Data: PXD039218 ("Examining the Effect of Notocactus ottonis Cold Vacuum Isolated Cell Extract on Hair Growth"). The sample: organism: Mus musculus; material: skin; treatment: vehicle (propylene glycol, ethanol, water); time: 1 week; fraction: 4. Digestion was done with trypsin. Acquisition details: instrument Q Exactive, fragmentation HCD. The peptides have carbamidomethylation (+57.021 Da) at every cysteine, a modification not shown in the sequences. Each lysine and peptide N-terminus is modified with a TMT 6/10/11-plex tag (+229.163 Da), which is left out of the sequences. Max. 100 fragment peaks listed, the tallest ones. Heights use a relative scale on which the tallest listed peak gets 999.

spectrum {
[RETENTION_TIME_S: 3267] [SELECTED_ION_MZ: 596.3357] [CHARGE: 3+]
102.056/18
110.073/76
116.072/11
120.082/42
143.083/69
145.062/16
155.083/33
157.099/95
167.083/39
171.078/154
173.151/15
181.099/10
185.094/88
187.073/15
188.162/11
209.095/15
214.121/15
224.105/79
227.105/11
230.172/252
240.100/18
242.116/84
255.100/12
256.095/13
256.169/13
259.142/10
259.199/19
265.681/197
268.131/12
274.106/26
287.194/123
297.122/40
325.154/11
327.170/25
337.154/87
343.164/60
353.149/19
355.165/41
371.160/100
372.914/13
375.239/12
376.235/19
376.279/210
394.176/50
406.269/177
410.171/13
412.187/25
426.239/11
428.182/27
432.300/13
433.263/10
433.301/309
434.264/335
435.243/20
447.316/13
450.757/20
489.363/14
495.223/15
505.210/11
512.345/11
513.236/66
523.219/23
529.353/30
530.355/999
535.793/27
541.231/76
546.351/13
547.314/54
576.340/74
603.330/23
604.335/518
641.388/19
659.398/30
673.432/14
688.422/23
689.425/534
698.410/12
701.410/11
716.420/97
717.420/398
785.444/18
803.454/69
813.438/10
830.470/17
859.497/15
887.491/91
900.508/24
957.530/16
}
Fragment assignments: 102.056 -> immonium E | 120.082 -> immonium F | 143.083 -> int P[Oxidation]G-CO | 145.062 -> int SG | 155.083 -> int GP | 157.099 -> int PS-CO | 167.083 -> int PS-H2O | 171.078 -> int P[Oxidation]G | 185.094 -> int PS | 187.073 -> int GE | 209.095 -> int EP-H2O | 224.105 -> int GPS-H2O | 227.105 -> int EP | 230.172 -> intact tag | 242.116 -> int GPS | 256.095 -> int SGE-H2O | 259.199 -> a1 | 265.681 -> y3 2+ | 268.131 -> int P[Oxidation]GP | 274.106 -> int SGE | 287.194 -> b1 | 355.165 -> int P[Oxidation]GPS | 371.160 -> int PSGE | 376.279 -> y1 | 406.269 -> a2 | 412.187 -> int P[Oxidation]GPSG | 433.301 -> y2 | 434.264 -> b2 | 450.757 -> y7 2+ | 512.345 -> y3-H2O | 530.355 -> y3 | 535.793 -> y9 2+ | 541.231 -> int P[Oxidation]GPSGE | 547.314 -> b3 | 576.340 -> a4 | 604.335 -> b4 | 641.388 -> y4-H2O | 659.398 -> y4 | 689.425 -> a5 | 698.410 -> y5-H2O | 716.420 -> y5 | 717.420 -> b5 | 785.444 -> y6-H2O | 803.454 -> y6 | 830.470 -> b6 | 859.497 -> a7 | 887.491 -> b7 | 900.508 -> y7 | 957.530 -> y8
Likeliest peptide: GFP[Oxidation]GLP[Oxidation]GPSGEPGK (prob. 90%)
Formula: C75[13C]8H129N17[15N]2O24
Share of listed intensity explained: 87%
Residues whose order the peaks leave open: none